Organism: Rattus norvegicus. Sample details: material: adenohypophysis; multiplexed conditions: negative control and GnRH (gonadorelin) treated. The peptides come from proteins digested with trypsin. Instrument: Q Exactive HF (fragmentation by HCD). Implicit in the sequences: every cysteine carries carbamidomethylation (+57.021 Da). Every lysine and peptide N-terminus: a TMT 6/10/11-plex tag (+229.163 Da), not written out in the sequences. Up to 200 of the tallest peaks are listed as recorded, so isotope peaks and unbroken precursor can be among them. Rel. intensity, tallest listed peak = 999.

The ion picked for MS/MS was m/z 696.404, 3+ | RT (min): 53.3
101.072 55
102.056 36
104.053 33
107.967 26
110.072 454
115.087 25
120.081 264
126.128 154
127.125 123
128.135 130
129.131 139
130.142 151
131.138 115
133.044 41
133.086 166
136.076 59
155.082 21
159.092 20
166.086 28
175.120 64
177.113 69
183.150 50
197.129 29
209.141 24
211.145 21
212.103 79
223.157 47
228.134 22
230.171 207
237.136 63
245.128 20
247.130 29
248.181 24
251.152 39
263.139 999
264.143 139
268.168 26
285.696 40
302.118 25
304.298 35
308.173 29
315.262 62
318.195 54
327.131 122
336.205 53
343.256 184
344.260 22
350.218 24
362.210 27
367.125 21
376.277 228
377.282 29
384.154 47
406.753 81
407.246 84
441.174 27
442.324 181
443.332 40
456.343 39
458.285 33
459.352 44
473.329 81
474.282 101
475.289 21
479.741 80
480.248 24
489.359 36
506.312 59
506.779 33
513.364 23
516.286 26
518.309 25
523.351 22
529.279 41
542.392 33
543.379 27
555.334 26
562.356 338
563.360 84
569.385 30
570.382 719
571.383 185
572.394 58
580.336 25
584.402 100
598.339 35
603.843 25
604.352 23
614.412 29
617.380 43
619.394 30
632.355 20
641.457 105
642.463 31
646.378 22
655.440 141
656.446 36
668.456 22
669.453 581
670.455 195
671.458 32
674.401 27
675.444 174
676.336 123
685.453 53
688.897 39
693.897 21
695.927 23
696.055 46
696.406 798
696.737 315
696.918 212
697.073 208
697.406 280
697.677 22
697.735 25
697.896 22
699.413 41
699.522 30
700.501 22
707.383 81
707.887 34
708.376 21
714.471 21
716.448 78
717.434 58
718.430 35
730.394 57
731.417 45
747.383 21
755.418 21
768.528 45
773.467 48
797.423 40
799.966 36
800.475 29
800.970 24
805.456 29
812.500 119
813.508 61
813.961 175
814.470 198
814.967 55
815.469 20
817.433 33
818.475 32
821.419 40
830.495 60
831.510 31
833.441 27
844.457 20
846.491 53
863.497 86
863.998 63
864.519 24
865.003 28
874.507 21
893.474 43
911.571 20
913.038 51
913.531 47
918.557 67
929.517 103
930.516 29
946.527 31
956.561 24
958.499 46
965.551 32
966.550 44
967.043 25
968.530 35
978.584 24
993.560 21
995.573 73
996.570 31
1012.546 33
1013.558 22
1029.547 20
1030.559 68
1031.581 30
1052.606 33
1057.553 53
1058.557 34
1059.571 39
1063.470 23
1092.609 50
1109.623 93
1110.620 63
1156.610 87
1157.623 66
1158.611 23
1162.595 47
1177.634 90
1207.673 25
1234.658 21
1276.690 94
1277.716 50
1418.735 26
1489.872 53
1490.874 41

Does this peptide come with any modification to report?
No, none.

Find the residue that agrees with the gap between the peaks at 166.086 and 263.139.
The gap equals 97.053 and corresponds to proline (P), which has a residue mass of 97.053.

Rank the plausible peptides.
LVQVPNDGGPLGIHVVPF - almost certain

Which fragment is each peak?
166.086 y1 | 263.139 y2 | 362.210 y3 | 598.339 y5 | 978.584 y9 | 518.309 y10++ | 1092.609 y11 | 1207.673 y12 | 1418.735 y14 | 343.256 b1 | 442.324 b2 | 570.382 b3 | 669.453 b4 | 995.573 b7 | 1052.606 b8 | 1109.623 b9 | 1489.872 b13 | 813.961 b14++ | 863.497 b15++ | 913.038 b16++ | 245.128 y2-H2O | 805.456 b14-NH3++ | 315.262 a1 | 542.392 a3 | 641.457 a4 | 696.406 precursor+++ | 155.082 internal-GP | 183.150 internal-PL-CO | 197.129 internal-VP | 209.141 internal-HV-CO | 211.145 internal-PL | 212.103 internal-PN | 223.157 internal-IH-CO | 228.134 internal-VQ | 237.136 internal-HV | 251.152 internal-IH | 268.168 internal-GPL | 308.173 internal-GIH | 327.131 internal-PND | 336.205 internal-HVV | 350.218 internal-IHV | 384.154 internal-PNDG | 441.174 internal-PNDGG | 617.380 internal-PLGIHV | 101.072 immonium Q | 110.072 immonium H | 120.081 immonium F | 230.171 tag ion | 126.128 reporter | 127.125 reporter | 128.135 reporter | 129.131 reporter | 130.142 reporter | 131.138 reporter | 264.143 y2 M+1 | 344.260 b1 M+1 | 571.383 b3 M+1 | 642.463 a4 M+1 | 670.455 b4 M+1 | 671.458 b4 M+2 | 696.737 precursor+++ M+1 | 697.073 precursor+++ M+2 | 697.406 precursor+++ M+3 | 814.470 b14++ M+1 | 814.967 b14++ M+2 | 815.469 b14++ M+3 | 863.998 b15++ M+1 | 996.570 b7 M+1 | 1110.620 b9 M+1 | 1490.874 b13 M+1

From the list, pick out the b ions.
b1, b2, b3, b4, b7, b8, b9, b13, b14, b15 and b16.

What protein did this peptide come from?
Partitioning defective 3 homolog (Pard3, Q9Z340), residues 274 to 291.

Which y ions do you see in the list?
y1, y2, y3, y5, y9, y10, y11, y12 and y14.

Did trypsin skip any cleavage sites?
None present.